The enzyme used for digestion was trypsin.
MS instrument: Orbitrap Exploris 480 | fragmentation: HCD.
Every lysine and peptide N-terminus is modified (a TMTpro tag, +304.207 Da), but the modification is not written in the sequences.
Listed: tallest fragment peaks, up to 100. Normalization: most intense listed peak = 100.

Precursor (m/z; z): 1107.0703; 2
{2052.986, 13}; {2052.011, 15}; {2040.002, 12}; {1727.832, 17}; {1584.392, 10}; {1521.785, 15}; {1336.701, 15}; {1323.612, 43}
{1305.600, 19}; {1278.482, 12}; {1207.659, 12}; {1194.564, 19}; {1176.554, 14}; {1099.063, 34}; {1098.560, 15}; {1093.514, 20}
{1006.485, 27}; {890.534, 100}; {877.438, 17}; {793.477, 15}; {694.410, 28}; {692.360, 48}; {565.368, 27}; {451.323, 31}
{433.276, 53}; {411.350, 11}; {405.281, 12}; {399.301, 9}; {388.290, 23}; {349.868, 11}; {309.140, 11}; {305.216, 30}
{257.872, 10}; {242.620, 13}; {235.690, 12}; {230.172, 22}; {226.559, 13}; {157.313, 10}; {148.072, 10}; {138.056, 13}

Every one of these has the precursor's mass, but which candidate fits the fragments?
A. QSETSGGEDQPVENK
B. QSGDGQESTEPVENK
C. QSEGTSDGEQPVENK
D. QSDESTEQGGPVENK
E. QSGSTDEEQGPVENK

Select B (QSGDGQESTEPVENK). b and y ions with a match: 7 for A, 15 for B, 7 for C, 7 for D and 7 for E.

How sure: high, 99%
Labelled peaks:
m/z 451.323: y1
m/z 565.368: y2
m/z 694.410: y3
m/z 793.477: y4
m/z 890.534: y5
m/z 1207.659: y8
m/z 1336.701: y9
m/z 1521.785: y11
m/z 433.276: b1
m/z 692.360: b4
m/z 877.438: b6
m/z 1006.485: b7
m/z 1093.514: b8
m/z 1194.564: b9
m/z 1323.612: b10
m/z 1176.554: b9-H2O
m/z 1305.600: b10-H2O
m/z 405.281: a1
m/z 1098.560: prec-NH3^2+
m/z 305.216: tag ion
m/z 1099.063: prec-NH3^2+ 13C